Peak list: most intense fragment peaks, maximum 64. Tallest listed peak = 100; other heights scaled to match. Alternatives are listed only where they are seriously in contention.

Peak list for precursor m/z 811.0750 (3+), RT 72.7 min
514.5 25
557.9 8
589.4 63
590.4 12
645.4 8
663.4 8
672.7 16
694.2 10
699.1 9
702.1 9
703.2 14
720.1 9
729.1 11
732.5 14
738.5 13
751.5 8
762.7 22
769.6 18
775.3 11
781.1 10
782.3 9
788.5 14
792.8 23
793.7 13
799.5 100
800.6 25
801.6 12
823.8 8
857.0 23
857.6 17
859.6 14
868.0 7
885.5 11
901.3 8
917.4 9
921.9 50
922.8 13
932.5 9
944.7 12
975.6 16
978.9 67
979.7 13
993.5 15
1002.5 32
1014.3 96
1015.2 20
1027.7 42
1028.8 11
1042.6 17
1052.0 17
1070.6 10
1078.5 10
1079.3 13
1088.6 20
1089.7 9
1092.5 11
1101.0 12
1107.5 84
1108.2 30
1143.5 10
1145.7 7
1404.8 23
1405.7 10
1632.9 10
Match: VMVVDTSNEIGGDSPMPLPFLGR
Match probability: 0.90
Intensity explained: 43%
Cleavages seen: 11 of 22
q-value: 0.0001
Precursor neutral mass: 2430.203 Da
Stretches of unproven order: V1-D5, N8-E9, G12-D13, P17-L18, P19-R23
Labelled peaks:
589.4: y5
799.5: y7
1027.7: y9
514.5: y9(2+)
557.9: y10(2+)
672.7: y13(2+)
729.1: y14(2+)
944.7: y18(2+)
645.4: b6
732.5: b7
975.6: b9
1088.6: b10
1145.7: b11
1404.8: b14
703.2: b14(2+)
751.5: b15(2+)
1632.9: b16
921.9: b18(2+)
1070.6: b10-H2O
694.2: b14-H2O(2+)
1101.0: b21(2+) or y21(2+)
590.4: y5 iso1
800.6: y7 iso1
1028.8: y9 iso1
1089.7: b10 iso1
1405.7: b14 iso1

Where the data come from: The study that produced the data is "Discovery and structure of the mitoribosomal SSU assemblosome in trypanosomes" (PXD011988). Organism: Trypanosoma brucei brucei TREU927. Recorded for this sample: strain: TREU927; material: affinity-purified mitoribosomal small subunit assembly intermediate. Digest: trypsin. Note that the instrument was LTQ Orbitrap Elite. Fragment masses are of low resolution, good to about 0.5 m/z.